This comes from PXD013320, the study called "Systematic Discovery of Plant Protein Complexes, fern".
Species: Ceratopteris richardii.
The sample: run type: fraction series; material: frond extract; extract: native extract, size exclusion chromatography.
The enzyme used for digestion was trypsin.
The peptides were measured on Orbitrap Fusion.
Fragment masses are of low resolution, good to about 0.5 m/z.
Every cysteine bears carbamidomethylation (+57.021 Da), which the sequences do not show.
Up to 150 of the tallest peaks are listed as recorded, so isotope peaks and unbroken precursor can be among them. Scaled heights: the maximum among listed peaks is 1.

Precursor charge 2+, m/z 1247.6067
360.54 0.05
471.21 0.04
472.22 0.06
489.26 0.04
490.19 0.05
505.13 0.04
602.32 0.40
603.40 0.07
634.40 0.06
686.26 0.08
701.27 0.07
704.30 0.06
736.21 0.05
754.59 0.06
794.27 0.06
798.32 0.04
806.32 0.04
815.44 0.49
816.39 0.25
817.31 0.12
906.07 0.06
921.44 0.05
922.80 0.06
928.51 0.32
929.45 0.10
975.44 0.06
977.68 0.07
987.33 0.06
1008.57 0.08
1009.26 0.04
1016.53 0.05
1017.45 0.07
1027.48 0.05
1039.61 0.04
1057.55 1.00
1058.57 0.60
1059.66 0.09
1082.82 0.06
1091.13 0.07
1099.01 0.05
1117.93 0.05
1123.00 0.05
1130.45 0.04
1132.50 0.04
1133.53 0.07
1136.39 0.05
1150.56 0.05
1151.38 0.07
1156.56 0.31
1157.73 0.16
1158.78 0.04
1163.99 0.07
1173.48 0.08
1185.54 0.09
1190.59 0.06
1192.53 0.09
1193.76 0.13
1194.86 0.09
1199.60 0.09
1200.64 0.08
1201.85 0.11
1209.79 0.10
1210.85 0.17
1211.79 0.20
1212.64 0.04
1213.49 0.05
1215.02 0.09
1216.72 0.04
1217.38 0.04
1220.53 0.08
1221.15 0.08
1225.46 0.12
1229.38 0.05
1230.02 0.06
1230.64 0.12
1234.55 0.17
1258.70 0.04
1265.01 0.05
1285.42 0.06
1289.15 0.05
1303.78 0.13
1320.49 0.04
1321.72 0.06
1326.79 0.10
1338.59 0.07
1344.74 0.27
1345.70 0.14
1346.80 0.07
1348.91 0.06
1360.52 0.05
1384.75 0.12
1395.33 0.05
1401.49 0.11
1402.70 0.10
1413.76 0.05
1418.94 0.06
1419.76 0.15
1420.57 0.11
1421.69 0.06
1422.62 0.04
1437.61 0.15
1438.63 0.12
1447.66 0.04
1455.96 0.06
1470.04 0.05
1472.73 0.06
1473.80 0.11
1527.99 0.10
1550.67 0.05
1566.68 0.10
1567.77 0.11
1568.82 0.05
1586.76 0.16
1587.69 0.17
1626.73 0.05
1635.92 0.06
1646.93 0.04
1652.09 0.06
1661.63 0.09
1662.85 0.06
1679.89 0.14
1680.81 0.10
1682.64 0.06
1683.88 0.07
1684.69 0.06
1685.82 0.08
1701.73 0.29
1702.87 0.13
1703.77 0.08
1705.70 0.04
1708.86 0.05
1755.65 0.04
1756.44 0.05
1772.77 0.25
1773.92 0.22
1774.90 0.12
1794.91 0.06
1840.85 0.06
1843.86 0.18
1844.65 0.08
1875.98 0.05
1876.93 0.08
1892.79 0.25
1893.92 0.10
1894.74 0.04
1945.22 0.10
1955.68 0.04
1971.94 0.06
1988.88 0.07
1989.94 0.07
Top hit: SEVFSTAADNQTSVEINVLQGER (confidence 0.99)
Chemical formula: C104H168N30O41 | Calculated mass: 2493.1983 Da | Mass error: +0.2 ppm | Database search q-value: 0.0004 | Observed mass: 2493.199 Da
Peaks accounted for: y4-H2O 471.21 | y4-NH3 472.22 | y4 489.26 | y5 602.32 | y5 isotope 603.40 | y6 701.27 | b7-H2O 704.30 | y7 815.44 | y7 isotope 816.39 | y8 928.51 | y8 isotope 929.45 | y9-H2O 1039.61 | y9 1057.55 | y9 isotope 1058.57 | b11-H2O 1132.50 | b11-NH3 1133.53 | b11 1150.56 | y10 1156.56 | y10 isotope 1157.73 | b12-NH3 1234.55 | b13-H2O 1320.49 | b13 1338.59 | y12 1344.74 | y12 isotope 1345.70 | b14 1437.61 | b14 isotope 1438.63 | y13 1472.73 | b15 1566.68 | b15 isotope 1567.77 | y14 1586.76 | y14 isotope 1587.69 | b16 1679.89 | b16 isotope 1680.81 | y15 1701.73 | y15 isotope 1702.87 | y16 1772.77 | y16 isotope 1773.92 | y17 1843.86 | b18 1892.79 | b18 isotope 1893.92 | b19-NH3 1988.88 | b19-NH3 isotope 1989.94